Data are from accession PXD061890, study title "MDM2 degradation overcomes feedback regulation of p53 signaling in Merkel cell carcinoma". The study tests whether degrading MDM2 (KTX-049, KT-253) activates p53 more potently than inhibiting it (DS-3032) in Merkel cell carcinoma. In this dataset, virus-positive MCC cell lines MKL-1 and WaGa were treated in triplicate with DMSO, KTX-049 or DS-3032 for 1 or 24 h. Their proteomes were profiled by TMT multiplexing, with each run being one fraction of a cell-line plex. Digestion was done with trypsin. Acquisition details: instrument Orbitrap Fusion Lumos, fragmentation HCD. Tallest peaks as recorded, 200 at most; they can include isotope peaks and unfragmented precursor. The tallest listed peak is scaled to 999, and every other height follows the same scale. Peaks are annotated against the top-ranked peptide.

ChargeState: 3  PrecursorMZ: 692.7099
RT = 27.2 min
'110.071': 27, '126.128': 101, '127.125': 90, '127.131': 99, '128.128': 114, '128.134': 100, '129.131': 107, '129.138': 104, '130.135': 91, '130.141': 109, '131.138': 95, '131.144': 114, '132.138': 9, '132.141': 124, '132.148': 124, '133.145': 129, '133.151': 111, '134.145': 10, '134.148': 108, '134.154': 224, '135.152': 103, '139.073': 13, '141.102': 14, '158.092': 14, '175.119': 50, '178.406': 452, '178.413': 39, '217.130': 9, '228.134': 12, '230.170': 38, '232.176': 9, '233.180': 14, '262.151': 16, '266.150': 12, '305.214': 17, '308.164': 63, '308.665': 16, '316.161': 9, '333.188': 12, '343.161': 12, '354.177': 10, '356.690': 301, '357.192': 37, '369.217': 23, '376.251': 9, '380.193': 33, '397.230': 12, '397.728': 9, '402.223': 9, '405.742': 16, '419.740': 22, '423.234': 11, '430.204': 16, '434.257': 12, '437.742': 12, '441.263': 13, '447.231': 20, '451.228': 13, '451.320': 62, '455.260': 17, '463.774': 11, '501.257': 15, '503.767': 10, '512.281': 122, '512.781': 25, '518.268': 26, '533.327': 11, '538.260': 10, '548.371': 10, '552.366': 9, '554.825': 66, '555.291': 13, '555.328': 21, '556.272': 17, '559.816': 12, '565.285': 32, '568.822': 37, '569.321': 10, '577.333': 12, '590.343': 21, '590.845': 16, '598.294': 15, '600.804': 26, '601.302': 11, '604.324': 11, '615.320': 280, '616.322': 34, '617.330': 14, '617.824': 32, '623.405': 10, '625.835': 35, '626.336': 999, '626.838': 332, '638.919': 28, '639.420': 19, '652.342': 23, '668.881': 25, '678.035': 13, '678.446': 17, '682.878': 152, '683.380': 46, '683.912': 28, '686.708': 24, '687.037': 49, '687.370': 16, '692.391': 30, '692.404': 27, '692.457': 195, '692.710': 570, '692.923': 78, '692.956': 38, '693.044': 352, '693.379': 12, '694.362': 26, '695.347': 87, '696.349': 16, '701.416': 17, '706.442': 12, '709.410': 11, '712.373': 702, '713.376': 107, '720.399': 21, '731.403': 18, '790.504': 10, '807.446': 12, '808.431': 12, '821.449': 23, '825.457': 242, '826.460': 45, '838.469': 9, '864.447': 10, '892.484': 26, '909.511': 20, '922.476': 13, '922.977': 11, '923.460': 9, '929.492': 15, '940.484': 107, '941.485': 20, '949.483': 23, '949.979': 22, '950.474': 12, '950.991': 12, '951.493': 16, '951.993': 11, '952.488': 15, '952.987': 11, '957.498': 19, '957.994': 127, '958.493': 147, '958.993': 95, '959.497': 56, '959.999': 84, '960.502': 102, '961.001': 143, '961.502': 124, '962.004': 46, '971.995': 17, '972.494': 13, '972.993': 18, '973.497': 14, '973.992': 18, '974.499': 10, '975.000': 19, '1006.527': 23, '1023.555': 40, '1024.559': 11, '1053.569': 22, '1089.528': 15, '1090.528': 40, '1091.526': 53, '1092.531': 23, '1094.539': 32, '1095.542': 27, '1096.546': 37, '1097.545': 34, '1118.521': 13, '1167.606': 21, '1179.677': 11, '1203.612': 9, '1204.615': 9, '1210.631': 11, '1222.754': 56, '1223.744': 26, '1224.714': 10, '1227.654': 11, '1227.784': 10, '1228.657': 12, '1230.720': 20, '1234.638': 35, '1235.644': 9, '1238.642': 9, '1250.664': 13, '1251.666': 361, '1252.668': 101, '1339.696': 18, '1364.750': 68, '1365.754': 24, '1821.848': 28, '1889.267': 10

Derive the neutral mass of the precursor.
Evaluating 3 × (m/z − 1.00728) gives 2075.108 Da.

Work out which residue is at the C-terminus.
That is arginine (R).

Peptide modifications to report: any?
Reportable modification: yes; a TMTpro tag on the N-terminus.

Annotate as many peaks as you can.
reporter ion (126.13) | reporter ion (127.13) | reporter ion (127.13) | reporter ion (128.13) | reporter ion (128.13) | reporter ion (129.13) | reporter ion (129.14) | reporter ion (130.14) | reporter ion (130.14) | reporter ion (131.14) | reporter ion (131.14) | reporter ion (132.14) | reporter ion (132.14) | reporter ion (132.15) | reporter ion (133.15) | reporter ion (133.15) | reporter ion (134.15) | reporter ion (134.15) | reporter ion (134.15) | reporter ion (135.15) | y1-NH3+ (158.09) | y1+ (175.12) | NL internal (228.13) | y2+ (262.15) | PPA internal (266.15) | cleaved tag (305.21) | y6++ (308.16) | y6++ 13C (308.67) | y3-NH3+ (316.16) | y3+ (333.19) | NLD internal (343.16) | PANA internal (354.18) | y7++ (356.69) | y7++ 13C (357.19) | b3++ (369.22) | PPAN internal (380.19) | b4++ (419.74) | y4-NH3+ (430.20) | y4+ (447.23) | PPANA internal (451.23) | b5++ (455.26) | b6-NH3++ (503.77) | b6++ (512.28) | b6++ 13C (512.78) | y5+ (518.27) | PPANAS internal (538.26) | b7-H2O++ (559.82) | b7++ (568.82) | b7++ 13C (569.32) | y6-NH3+ (598.29) | y6+ (615.32) | y6+ 13C (616.32) | y6+ 13C2 (617.33) | b8-NH3++ (617.82) | b8++ (626.34) | b8++ 13C (626.84) | b9++ (682.88) | b9++ 13C (683.38) | p-H2O+++ (686.71) | p-NH3+++ (687.04) | p-NH3+++ 13C (687.37) | p+++ (692.71) | p+++ 13C (693.04) | p+++ 13C2 (693.38) | y7-H2O+ (694.36) | y7-NH3+ (695.35) | y7-NH3+ 13C (696.35) | y7+ (712.37) | y7+ 13C (713.38) | b3-NH3+ (720.40) | b10++ (731.40) | y8-H2O+ (807.45) | y8-NH3+ (808.43) | b4-NH3+ (821.45) | y8+ (825.46) | y8+ 13C (826.46) | b4+ (838.47) | b5-NH3+ (892.48) | b5+ (909.51) | y9-H2O+ (922.48) | y9-NH3+ (923.46) | y9+ (940.48) | y9+ 13C (941.49) | b6-NH3+ (1006.53) | b6+ (1023.56) | b6+ 13C (1024.56) | y10+ (1053.57) | y11+ (1167.61) | b8-NH3+ (1234.64) | b8-NH3+ 13C (1235.64) | y12+ (1238.64) | b8+ (1251.67) | b8+ 13C (1252.67) | y13+ (1339.70) | b9+ (1364.75) | b9+ 13C (1365.75)

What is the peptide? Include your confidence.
{"[+304.2071]-RFETANLDIPPANASR": "99%"}

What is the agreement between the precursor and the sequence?
The theoretical m/z is 692.7101, which gives an error of -0.3 ppm.